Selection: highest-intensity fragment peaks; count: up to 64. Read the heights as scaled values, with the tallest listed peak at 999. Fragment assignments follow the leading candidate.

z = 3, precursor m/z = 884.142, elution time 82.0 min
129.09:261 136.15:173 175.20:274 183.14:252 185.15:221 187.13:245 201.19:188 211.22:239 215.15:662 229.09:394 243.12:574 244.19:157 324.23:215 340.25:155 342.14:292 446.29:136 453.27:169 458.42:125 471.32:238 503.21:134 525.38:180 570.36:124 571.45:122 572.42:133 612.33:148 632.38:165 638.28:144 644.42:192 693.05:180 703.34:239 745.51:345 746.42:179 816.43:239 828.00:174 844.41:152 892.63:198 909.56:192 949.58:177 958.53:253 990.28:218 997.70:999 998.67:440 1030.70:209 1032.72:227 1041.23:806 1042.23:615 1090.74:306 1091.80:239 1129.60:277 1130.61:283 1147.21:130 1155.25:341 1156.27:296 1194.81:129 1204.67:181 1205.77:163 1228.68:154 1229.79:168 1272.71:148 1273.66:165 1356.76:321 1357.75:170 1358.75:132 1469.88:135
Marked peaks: 175.20 -> y(1) +R; 1129.60 -> y(9); 1228.68 -> y(10) +V; 1356.76 -> y(11) +Q; 1469.88 -> y(12) +I; 828.00 -> y(14)(2+) +NA; 892.63 -> y(15)(2+) +E; 997.70 -> y(17)(2+) +PL; 1041.23 -> y(18)(2+) +S; 1090.74 -> y(19)(2+) +V; 1155.25 -> y(20)(2+) +E; 1204.67 -> y(21)(2+) +V; 243.12 -> b(2) +EL; 342.14 -> b(3) +V; 471.32 -> b(4) +E; 570.36 -> b(5) +V; 324.23 -> b(3)-H2O; 1229.79 -> b(22)-H2O(2+); 215.15 -> a(2); 453.27 -> b(4)-H2O or y(11)(3+); 1357.75 -> y(11) 13C
Interpretation: ELVEVSPLENAIQVVENKNQELR
Match confidence: firm, 99%
Could also be: nothing close
PTMs: none; Theoretical neutral mass: 2649.3974 Da; Intensity explained: 43%; Backbone bonds with an ion: 12 of 22; Observed mass: 2649.404 Da

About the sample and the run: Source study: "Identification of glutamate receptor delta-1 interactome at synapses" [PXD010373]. Taxon: Mus musculus. Conditions of this sample: strain: Swiss; material: brain synaptic membrane fraction; time: postnatal day 15; extract: immunoprecipitation, on-bead tryptic digest. The digestion used trypsin. The spectra come from Orbitrap Fusion Lumos, and fragmentation was by HCD. Fragment m/z values are accurate only to about 0.5.